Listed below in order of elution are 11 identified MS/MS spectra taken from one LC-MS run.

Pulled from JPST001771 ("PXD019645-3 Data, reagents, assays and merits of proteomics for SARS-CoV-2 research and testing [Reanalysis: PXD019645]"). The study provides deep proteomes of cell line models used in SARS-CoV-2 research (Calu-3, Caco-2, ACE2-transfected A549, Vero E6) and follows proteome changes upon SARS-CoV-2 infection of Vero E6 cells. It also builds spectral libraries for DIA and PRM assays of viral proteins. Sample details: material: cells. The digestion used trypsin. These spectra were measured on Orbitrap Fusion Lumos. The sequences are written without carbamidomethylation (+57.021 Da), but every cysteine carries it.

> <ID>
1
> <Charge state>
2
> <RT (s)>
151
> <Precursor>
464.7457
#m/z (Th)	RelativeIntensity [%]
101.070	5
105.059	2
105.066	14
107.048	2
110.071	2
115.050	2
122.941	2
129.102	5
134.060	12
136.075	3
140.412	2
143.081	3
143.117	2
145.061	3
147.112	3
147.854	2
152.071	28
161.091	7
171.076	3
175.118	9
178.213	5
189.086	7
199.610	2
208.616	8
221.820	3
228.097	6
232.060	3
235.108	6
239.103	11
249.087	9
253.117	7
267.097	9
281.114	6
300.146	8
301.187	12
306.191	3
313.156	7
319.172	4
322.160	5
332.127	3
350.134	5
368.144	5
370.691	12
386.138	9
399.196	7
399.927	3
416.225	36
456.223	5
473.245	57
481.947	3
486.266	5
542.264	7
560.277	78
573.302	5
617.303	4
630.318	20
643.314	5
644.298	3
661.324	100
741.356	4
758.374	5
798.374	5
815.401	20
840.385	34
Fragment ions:
mz,ion
147.112,y1 +K
301.187,y3 +GP
486.266,y5 +GQ
573.302,y6 +S
630.318,y7 +G
758.374,y8 +Q
815.401,y9 +G
129.102,y1-18
741.356,y8-17
370.691,y8-18^2
798.374,y9-17
399.196,y9-18^2
143.117,a2
101.070,immonium Q
Peptide matches:
  LGQGSGQGPK: confident, 99%
Mods: none
Elemental formula: C38H65N13O14
Precursor mass error: -0.6 ppm

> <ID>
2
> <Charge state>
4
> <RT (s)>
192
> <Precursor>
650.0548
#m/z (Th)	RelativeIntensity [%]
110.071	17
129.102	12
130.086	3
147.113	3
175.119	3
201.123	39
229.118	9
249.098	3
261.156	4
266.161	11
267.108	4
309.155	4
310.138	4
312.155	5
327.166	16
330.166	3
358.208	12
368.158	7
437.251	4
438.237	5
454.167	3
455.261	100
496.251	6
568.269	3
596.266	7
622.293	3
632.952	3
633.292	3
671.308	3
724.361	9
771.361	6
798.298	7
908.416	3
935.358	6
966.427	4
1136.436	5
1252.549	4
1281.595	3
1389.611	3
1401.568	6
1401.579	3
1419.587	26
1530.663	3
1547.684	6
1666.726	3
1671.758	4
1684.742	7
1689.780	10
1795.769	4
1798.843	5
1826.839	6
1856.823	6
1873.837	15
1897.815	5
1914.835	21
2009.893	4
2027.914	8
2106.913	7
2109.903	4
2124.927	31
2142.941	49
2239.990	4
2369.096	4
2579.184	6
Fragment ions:
mz,ion
147.113,y1 +K
261.156,y2 +N
358.208,y3 +P
455.261,y4 +P
771.361,y7 +SND
908.416,y8 +H
1252.549,y11 +TQD
1389.611,y12 +H
1873.837,y17
2369.096,y21
229.118,b2 +DL
330.166,b3 +T
596.266,b5 +EH
724.361,b6 +K
1689.780,b15
1826.839,b16 +H
2027.914,b18 +SN
2142.941,b19 +D
2239.990,b20 +P
129.102,y1-18
130.086,y1-17
437.251,y4-18
438.237,y4-17
1856.823,y17-17
312.155,b3-18
1671.758,b15-18
2009.893,b18-18
2124.927,b19-18
201.123,a2
568.269,a5
1798.843,a16
249.098,internal EH-18
266.161,internal HK
267.108,internal EH
309.155,internal PPN
310.138,internal DPP
368.158,internal TEH
454.167,internal DHSN
496.251,internal TEHK
622.293,internal PSVSNH
110.071,immonium H
Peptide matches:
  DLTEHKPSVSNHTQDHSNDPPNK: confident, 99%
Mods: none
Elemental formula: C107H165N35O41
Precursor mass error: -0.0 ppm

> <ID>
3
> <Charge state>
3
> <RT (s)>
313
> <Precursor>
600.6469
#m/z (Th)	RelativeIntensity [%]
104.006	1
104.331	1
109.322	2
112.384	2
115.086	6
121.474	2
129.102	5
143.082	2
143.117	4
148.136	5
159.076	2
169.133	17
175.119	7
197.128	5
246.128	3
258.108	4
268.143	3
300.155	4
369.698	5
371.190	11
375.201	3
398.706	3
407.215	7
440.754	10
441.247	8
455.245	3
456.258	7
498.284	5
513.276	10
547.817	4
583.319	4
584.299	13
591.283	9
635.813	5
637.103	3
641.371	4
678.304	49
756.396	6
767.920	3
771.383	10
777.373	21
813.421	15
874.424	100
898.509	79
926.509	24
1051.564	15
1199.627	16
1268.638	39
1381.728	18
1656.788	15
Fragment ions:
mz,ion
175.119,y1 +R
375.201,y3 +AE
678.304,y6 +SSE
777.373,y7 +V
874.424,y8 +P
513.276,b4
641.371,b5 +K
756.396,b6 +D
813.421,b7 +G
407.215,b7^2
926.509,b8 +I
635.813,y12-17^2
268.143,b2-17
369.698,b6-18^2
398.706,b7-17^2
455.245,b8-17^2
898.509,a8
169.133,internal PV-28
197.128,internal PV
371.190,internal PVSS
Peptide matches:
  QRLDKDGIPVSSEAER: confident, 99%
Mods: none
Elemental formula: C74H126N24O28
Precursor mass error: +0.8 ppm

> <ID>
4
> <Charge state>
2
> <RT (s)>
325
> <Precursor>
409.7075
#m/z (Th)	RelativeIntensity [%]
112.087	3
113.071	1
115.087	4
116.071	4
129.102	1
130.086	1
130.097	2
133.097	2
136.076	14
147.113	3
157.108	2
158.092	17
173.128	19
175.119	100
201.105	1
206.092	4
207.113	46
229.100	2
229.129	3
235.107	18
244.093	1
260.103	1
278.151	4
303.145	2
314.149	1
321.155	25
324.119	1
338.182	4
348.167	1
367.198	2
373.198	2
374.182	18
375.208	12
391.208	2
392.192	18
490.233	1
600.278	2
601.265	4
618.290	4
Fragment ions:
mz,ion
147.113,y1 +K
278.151,y2 +M
375.208,y3 +P
490.233,y4 +D
618.290,y5 +Q
129.102,y1-18
130.086,y1-17
600.278,y5-18
601.265,y5-17
173.128,a2
Peptide matches:
  SLQDPMK: fairly confident, 90%
Mods: none
Elemental formula: C34H59N9O12S
Precursor mass error: +0.1 ppm

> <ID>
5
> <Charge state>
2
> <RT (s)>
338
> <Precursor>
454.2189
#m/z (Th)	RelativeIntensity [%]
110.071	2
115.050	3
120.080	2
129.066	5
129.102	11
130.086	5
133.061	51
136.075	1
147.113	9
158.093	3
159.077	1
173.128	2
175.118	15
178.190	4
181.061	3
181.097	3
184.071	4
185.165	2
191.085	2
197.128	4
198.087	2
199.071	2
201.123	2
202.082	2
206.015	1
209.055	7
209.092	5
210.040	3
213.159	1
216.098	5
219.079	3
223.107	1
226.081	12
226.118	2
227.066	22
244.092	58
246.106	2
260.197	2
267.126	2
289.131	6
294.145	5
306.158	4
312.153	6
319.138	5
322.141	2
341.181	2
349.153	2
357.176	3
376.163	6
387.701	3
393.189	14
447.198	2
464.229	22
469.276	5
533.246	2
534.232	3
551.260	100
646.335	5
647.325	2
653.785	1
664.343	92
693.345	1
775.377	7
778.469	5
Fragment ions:
mz,ion
175.118,y1 +R
306.158,y2 +M
393.189,y3 +S
464.229,y4 +A
551.260,y5 +S
664.343,y6 +L
244.092,b2 +DQ
357.176,b3 +L
158.093,y1-17
289.131,y2-17
376.163,y3-17
447.198,y4-17
533.246,y5-18
534.232,y5-17
267.126,y5-18^2
646.335,y6-18
775.377,y7-17
387.701,y7-18^2
226.081,b2-18
227.066,b2-17
216.098,a2
159.077,internal SA
173.128,internal LS-28
191.085,internal SM-28
201.123,internal LS
219.079,internal SM
246.106,internal SAS
Peptide matches:
  DQLSASMR: confident, 99%
Mods: none
Elemental formula: C35H62N12O14S
Precursor mass error: +0.4 ppm

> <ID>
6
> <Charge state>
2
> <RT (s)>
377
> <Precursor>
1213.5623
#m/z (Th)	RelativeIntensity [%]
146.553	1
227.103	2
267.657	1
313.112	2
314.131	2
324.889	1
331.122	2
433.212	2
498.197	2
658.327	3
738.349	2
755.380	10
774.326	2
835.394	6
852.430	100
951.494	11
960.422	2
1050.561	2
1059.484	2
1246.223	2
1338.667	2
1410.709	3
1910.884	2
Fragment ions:
mz,ion
433.212,y5
658.327,y7 +PQ
755.380,y8 +P
852.430,y9 +P
951.494,y10 +V
1050.561,y11 +V
1338.667,y14 +SNS
331.122,b4
738.349,y8-17
835.394,y9-17
313.112,b4-18
498.197,b6-18
227.103,internal PE
314.131,internal PES
Peptide matches:
  GGSEGQPESSTASNSVVPPPQGGSGR: fairly confident, 90%
Mods: none
Elemental formula: C97H156N32O41
Precursor mass error: -0.2 ppm

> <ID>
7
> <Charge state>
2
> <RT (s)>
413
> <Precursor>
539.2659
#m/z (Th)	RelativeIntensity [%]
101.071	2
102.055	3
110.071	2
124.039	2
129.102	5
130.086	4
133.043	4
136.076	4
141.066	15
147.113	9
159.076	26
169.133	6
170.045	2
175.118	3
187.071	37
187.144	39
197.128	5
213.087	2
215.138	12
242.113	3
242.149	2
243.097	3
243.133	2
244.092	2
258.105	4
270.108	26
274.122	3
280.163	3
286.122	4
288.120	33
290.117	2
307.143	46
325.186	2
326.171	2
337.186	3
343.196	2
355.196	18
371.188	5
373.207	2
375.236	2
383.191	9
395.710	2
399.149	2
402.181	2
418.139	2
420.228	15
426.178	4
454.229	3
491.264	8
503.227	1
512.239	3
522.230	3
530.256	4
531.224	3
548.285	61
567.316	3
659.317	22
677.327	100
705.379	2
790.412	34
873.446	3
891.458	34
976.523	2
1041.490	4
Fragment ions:
mz,ion
147.113,y1 +K
307.143,y2 +C
420.228,y3 +L
491.264,y4 +A
548.285,y5 +G
677.327,y6 +E
790.412,y7 +I
395.710,y7^2
891.458,y8 +T
187.071,b2 +GE
288.120,b3 +T
129.102,y1-18
130.086,y1-17
290.117,y2-17
659.317,y6-18
873.446,y8-18
270.108,b3-18
383.191,b4-18
512.239,b5-18
159.076,a2
187.144,internal TI-28
197.128,internal TI-18
215.138,internal TI
242.149,internal GAL
243.133,internal IE
274.122,internal LC
402.181,internal GALC
102.055,immonium E
133.043,immonium C(cam)
Peptide matches:
  GETIEGALCK: confident, 99%
Mods: only the fixed ones
Elemental formula: C44H76N12O17S
Precursor mass error: +0.0 ppm

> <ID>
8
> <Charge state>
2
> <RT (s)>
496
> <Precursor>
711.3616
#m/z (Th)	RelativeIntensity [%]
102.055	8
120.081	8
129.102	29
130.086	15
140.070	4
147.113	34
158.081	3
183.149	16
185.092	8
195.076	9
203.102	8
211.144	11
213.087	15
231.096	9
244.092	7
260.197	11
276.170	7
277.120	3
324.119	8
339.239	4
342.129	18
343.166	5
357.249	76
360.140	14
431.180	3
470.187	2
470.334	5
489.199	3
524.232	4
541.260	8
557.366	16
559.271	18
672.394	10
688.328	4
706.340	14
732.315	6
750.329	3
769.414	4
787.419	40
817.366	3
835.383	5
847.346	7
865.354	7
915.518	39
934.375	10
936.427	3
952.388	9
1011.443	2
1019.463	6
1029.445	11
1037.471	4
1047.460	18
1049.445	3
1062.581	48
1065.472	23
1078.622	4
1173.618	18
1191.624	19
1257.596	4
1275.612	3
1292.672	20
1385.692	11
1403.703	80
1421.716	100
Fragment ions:
mz,ion
147.113,y1 +K
260.197,y2 +I
357.249,y3 +P
470.334,y4 +L
557.366,y5 +S
672.394,y6 +D
787.419,y7 +D
915.518,y8 +K
1062.581,y9 +F
1191.624,y10 +E
1292.672,y11 +T
231.096,b2 +ET
360.140,b3 +E
750.329,b6 +FKD
865.354,b7 +D
952.388,b8 +S
1065.472,b9 +L
1275.612,b11 +PI
129.102,y1-18
130.086,y1-17
339.239,y3-18
769.414,y7-18
1173.618,y10-18
213.087,b2-18
342.129,b3-18
489.199,b4-18
732.315,b6-18
847.346,b7-18
934.375,b8-18
1047.460,b9-18
524.232,b9-18^2
1257.596,b11-18
102.055,a1
203.102,a2
1037.471,a9
1421.716,precursor
183.149,internal LP-28
211.144,internal LP
276.170,internal FK
277.120,internal EF
431.180,internal DDSL
120.081,immonium F
Peptide matches:
  ETEFKDDSLPIK: confident, 99%
Mods: none
Elemental formula: C63H100N14O23
Precursor mass error: +0.1 ppm

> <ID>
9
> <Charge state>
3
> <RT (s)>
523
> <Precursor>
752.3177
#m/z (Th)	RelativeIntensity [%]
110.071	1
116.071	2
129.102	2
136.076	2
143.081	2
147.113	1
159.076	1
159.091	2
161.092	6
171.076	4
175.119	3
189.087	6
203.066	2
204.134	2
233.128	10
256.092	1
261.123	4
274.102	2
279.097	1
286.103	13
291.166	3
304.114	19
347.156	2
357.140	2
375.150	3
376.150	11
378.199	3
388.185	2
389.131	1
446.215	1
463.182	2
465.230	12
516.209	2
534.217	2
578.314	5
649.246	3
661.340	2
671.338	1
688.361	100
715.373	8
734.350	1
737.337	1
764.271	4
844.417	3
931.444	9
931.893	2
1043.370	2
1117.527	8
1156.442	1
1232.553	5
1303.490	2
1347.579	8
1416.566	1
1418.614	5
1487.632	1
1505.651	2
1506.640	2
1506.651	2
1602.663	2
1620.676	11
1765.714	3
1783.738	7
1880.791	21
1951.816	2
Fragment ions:
mz,ion
147.113,y1 +K
204.134,y2 +G
291.166,y3 +S
378.199,y4 +S
465.230,y5 +S
578.314,y6 +I
715.373,y7 +H
844.417,y8 +E
931.444,y9 +S
1117.527,y10 +W
1232.553,y11 +D
1347.579,y12 +D
1418.614,y13 +A
1505.651,y14 +S
1620.676,y15 +D
1783.738,y16 +Y
1880.791,y17 +P
1951.816,y18 +A
189.087,b2 +TS
304.114,b3 +D
375.150,b4 +A
129.102,y1-18
1487.632,y14-18
1602.663,y15-18
1765.714,y16-18
931.893,y17-18^2
171.076,b2-18
286.103,b3-18
357.140,b4-18
161.092,a2
347.156,a4
159.076,internal SA
203.066,internal SD
233.128,internal PY-28
256.092,internal SDA-18
261.123,internal PY
274.102,internal SDA
279.097,internal YD
376.150,internal PYD
389.131,internal DSAD
463.182,internal PYDS
534.217,internal PYDSA
649.246,internal PYDSAD
110.071,immonium H
136.076,immonium Y
159.091,immonium W
1506.651,y14 13C
Peptide matches:
  TSDAPYDSADDWSEHISSSGK: confident, 99%
Mods: none
Elemental formula: C94H135N25O40
Precursor mass error: +0.6 ppm

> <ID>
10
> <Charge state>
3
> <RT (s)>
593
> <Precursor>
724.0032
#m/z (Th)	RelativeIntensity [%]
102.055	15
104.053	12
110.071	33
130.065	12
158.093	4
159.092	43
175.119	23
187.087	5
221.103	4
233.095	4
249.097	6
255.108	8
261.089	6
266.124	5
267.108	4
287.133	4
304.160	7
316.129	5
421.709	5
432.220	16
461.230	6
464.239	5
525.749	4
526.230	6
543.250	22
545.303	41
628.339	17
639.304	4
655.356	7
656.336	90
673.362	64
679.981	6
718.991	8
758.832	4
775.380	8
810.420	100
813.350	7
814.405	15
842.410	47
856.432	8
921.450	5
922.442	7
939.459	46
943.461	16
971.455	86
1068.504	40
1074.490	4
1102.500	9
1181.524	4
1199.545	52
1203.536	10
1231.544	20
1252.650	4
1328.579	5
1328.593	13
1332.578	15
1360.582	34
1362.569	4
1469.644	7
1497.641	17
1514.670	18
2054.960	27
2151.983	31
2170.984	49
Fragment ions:
mz,ion
175.119,y1 +R
304.160,y2 +E
432.220,y3 +Q
545.303,y4 +L
673.362,y5 +Q
810.420,y6 +H
939.459,y7 +E
1068.504,y8 +E
1199.545,y9 +M
1328.593,y10 +E
1514.670,y11 +W
2054.960,y16
543.250,b5
656.336,b6 +L
842.410,b7 +W
421.709,b7^2
971.455,b8 +E
1102.500,b9 +M
1231.544,b10 +E
1360.582,b11 +E
1497.641,b12 +H
813.350,b13^2 +Q
158.093,y1-17
287.133,y2-17
655.356,y5-18
921.450,y7-18
922.442,y7-17
461.230,y7-18^2
525.749,y8-18^2
1181.524,y9-18
255.108,b2-17
526.230,b5-17
639.304,b6-17
628.339,a6
943.461,a8
1203.536,a10
1332.578,a11
1469.644,a12
233.095,internal EM-28
249.097,internal EH-18
261.089,internal EM
266.124,internal HQ
267.108,internal EH
316.129,internal WE
102.055,immonium E
104.053,immonium M
110.071,immonium H
159.092,immonium W
Peptide matches:
  DREAALWEMEEHQLQER: confident, 99%
Mods: none
Elemental formula: C91H140N28O32S
Precursor mass error: -1.4 ppm

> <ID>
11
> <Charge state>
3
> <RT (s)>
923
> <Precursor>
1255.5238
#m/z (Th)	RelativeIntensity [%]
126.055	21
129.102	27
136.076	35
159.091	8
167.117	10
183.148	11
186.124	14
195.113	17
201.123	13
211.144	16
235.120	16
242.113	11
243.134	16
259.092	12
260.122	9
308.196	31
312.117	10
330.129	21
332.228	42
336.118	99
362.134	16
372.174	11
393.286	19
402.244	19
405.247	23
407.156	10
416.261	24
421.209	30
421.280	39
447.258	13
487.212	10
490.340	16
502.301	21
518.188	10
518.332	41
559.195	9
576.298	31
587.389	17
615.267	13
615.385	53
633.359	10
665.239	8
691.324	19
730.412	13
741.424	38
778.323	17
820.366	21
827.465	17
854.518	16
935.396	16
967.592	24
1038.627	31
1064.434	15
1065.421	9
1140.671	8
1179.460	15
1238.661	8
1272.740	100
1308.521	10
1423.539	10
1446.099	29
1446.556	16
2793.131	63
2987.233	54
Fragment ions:
mz,ion
332.228,y3 +GKK
447.258,y4 +D
576.298,y5 +E
691.324,y6 +D
820.366,y7 +E
935.396,y8 +D
1064.434,y9 +E
1179.460,y10 +D
1423.539,y12 +DE
2793.131,y23
2987.233,y25 +PP
336.118,b3 +YGD
778.323,b7
129.102,y1-18
308.196,internal PPL
312.117,internal EEA-18
330.129,internal EEA
372.174,internal IEE
405.247,internal PPPL
421.280,internal PPLL
502.301,internal PPPPL
518.332,internal PPPLL
559.195,internal PDWC
615.385,internal PPPPLL
633.359,internal PPLLPD
136.076,immonium Y
159.091,immonium W
Peptide matches:
  YGDIEEAPPPPLLPDWCFEDDEDEDEDEDGKK: fairly confident, 90%
Mods: only the fixed ones
Elemental formula: C163H230N36O65S
Precursor mass error: -0.6 ppm